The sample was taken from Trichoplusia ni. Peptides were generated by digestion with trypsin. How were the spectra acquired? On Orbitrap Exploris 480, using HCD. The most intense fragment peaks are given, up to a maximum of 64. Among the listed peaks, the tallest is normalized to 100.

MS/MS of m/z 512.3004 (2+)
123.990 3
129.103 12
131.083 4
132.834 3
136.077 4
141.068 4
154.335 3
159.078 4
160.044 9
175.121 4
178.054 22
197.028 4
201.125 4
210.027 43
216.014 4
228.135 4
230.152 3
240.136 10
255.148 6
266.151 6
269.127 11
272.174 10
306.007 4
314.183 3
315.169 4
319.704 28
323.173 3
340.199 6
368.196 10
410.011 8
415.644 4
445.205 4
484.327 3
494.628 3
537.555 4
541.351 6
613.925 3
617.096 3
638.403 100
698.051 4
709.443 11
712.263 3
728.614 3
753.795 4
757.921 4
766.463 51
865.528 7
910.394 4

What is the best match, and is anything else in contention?
GTVGAPGLVPR, 0.99

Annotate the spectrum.
131.083 a2, 141.068 b2-H2O, 159.078 b2, 175.121 y1, 201.125 int(TV), 228.135 int(VGA), 230.152 a3, 240.136 b3-H2O, 255.148 y2-NH3, 272.174 y2, 315.169 b4, 319.704 y6²⁺, 368.196 b5-H2O, 484.327 y4, 541.351 y5, 638.403 y6, 709.443 y7, 766.463 y8, 865.528 y9

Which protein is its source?
Kinesin-like protein KIF20B isoform X1 (LOC113499871, A0A7E5W7P1), residues 156 to 166.

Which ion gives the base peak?
m/z 638.403 is assigned as y6, that is, the last 6 residues (PGLVPR), charge 1+.